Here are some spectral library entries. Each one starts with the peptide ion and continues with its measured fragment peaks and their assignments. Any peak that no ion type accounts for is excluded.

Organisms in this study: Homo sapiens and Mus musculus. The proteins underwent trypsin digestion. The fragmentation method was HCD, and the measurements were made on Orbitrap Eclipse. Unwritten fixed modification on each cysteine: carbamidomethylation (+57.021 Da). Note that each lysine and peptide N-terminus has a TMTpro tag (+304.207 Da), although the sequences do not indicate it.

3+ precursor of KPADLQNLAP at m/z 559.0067
187.108/7 y2
243.109/2 QN internal
284.124/4 PAD internal
305.214/7 whole tag
369.262/24 b1++
453.307/7 b3++
510.820/100 b4++
567.362/27 b5++
631.391/37 b6++
639.310/2 PADLQN internal
688.412/35 b7++
737.516/7 b1
How sure: confident, 99%

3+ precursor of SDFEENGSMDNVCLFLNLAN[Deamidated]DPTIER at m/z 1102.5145
120.081/7 immonium F
175.119/23 y1
181.097/7 PT-H2O internal
199.107/6 PT internal
228.134/4 LN internal
230.077/5 DN internal
246.127/8 CL-CO internal
261.160/4 LF internal
274.122/6 CL internal
287.135/5 y2-NH3
304.161/6 y2
329.145/4 DNV internal
392.247/4 b1
507.273/22 b2
597.333/4 y5-H2O
598.317/5 y5-NH3
615.346/100 y5
654.341/13 b3
730.374/8 y6
755.388/6 a4
783.384/24 b4
845.402/4 y7
912.425/21 b5
916.434/6 y8
1026.471/4 b6
1152.512/6 b8-H2O
1153.503/9 b8-NH3
1170.519/8 b8
1403.719/4 y12
How sure: confident, 98%

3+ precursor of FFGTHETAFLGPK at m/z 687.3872
120.081/21 immonium F
267.109/11 HE internal
305.214/25 whole tag
438.738/14 b5-H2O++
447.743/46 b5++
451.320/70 y1
452.283/19 b1
512.264/73 b6++
548.373/49 y2
553.783/85 b7-H2O++
562.789/55 b7++
589.301/26 b8-H2O++
598.307/27 b8++
599.352/12 b2
605.394/68 y3
656.373/27 b3
718.478/21 y4
729.425/19 a4
739.409/26 b4-H2O
757.420/100 b4
865.545/9 y5
894.478/9 b5
How sure: confident, 99%